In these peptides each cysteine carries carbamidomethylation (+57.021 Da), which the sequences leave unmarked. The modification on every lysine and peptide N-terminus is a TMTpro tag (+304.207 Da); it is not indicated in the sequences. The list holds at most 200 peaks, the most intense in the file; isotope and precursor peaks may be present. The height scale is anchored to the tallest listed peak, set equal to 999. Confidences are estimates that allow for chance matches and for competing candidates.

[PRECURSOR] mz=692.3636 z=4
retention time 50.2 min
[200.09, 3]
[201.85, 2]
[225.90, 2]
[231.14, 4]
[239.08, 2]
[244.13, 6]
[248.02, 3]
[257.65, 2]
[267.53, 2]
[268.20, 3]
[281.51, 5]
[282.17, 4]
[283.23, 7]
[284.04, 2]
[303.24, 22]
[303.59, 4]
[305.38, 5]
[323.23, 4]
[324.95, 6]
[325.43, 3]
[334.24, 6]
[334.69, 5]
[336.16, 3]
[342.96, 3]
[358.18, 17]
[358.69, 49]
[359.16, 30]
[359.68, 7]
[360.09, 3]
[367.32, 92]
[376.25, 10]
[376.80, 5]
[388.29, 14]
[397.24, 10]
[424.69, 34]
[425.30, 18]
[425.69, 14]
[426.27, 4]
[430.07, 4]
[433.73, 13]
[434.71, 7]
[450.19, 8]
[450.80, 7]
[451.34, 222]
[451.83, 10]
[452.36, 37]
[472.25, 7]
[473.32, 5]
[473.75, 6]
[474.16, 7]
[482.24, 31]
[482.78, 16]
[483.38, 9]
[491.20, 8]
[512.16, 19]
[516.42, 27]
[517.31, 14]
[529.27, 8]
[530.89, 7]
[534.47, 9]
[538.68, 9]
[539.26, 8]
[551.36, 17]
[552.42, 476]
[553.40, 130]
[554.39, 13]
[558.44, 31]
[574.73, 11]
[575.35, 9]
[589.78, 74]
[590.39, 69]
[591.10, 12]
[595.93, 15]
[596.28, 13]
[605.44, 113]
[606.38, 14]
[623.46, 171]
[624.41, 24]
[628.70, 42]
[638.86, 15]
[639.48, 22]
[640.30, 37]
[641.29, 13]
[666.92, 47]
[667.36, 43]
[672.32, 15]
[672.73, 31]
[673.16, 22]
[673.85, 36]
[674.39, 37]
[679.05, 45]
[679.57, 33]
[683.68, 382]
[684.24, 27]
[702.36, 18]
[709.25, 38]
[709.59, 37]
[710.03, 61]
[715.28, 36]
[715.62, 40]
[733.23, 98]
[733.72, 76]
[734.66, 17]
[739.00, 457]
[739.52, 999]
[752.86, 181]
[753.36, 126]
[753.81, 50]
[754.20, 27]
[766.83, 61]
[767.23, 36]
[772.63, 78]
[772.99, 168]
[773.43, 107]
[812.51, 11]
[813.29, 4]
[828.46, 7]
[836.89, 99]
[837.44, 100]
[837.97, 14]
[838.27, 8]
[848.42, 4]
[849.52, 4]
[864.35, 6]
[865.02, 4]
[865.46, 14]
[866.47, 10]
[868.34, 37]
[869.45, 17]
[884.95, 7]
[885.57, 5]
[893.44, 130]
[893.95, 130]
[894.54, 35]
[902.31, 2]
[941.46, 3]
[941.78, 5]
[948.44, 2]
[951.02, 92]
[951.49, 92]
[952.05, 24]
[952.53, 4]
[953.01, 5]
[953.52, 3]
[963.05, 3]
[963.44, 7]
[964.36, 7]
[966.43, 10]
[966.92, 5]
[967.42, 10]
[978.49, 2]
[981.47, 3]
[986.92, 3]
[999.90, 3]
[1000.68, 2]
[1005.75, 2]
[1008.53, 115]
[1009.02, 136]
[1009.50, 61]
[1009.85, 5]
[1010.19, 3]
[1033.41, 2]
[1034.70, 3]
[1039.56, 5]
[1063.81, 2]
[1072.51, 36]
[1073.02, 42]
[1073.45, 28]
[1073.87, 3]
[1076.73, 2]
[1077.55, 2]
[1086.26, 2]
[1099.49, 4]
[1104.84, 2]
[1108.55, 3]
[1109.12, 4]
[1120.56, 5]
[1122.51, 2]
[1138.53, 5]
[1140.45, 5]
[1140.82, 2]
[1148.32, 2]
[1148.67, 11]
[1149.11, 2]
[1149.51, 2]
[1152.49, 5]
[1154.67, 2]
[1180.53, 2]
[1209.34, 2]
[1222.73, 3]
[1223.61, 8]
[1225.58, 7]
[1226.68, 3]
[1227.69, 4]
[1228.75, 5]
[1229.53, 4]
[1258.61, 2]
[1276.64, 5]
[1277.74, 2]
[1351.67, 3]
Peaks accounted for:
451.34,y1
552.42,y2
623.46,y3
667.36,b3
868.34,b5
752.86,b12++
836.89,b14++
893.44,b15++
951.02,b16++
1008.53,b17++
1072.51,b18++
605.44,y3-H2O
639.48,a3
553.40,y2 iso1
606.38,y3-H2O iso1
624.41,y3 iso1
869.45,b5 iso1
ID: CTTSNPGRPAGTPALDDQATK (almost certain, 99%)
Modifications: only the fixed ones | Chemical formula: C103[13C]14H194N30[15N]4O40S | Monoisotopic mass: 2765.4263 Da | Precursor mass error: -0.4 ppm | Bonds covered: 10 of 20 | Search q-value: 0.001 | Source protein: Alkaline phosphatase (KY5_4199c, A0A291QCJ4) | Location: 290-310 | Species: Streptomyces formicae | Precursor neutral mass: 2765.425 Da | Residues whose order the peaks leave open: C1-T3, S4-N5, P6-T12, P13-A14

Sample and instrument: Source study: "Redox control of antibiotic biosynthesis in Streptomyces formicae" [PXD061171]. Organism: Streptomyces formicae. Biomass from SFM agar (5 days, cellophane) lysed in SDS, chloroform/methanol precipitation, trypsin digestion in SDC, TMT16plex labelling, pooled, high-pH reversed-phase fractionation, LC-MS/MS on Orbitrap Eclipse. Proteins were proteolysed with trypsin. Fragmentation was carried out by CID, with Orbitrap Eclipse as the instrument. Low-resolution MS/MS; allow 0.5 m/z on fragment masses.